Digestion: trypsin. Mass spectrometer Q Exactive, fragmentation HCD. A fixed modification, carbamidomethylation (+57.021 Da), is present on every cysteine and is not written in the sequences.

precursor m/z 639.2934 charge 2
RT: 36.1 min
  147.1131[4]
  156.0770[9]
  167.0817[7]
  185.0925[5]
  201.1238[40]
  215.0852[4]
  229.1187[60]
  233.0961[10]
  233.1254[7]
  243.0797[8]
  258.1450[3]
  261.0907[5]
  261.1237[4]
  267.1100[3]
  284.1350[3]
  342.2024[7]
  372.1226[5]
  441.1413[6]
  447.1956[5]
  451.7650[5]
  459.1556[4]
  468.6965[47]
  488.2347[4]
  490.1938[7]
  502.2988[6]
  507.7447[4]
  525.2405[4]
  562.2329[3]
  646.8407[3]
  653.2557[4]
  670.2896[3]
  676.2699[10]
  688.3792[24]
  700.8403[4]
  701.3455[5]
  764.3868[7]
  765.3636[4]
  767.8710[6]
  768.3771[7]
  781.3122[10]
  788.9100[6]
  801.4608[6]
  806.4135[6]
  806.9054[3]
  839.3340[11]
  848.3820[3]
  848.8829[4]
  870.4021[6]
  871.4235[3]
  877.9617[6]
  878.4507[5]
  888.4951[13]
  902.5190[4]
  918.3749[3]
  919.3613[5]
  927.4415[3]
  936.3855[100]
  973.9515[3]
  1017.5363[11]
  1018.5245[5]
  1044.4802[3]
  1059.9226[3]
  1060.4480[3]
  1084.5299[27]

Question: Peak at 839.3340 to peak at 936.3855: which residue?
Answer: The separation is 97.0515, consistent with proline (P) at residue mass 97.0528.

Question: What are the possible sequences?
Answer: DLIPYNDYQH
Assignment confidence: 99%

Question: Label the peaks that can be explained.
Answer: 156.0770 y_1; 201.1238 a_2; 229.1187 b_2; 261.1237 int PY; 267.1100 y_2-NH3; 284.1350 y_2; 342.2024 b_3; 447.1956 y_3; 468.6965 y_7 2+; 490.1938 int PYND; 525.2405 y_8 2+; 653.2557 int PYNDY; 676.2699 y_5; 781.3122 int PYNDYQ; 839.3340 y_6; 918.3749 y_7-H2O; 919.3613 y_7-NH3; 936.3855 y_7

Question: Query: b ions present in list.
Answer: b2 and b3.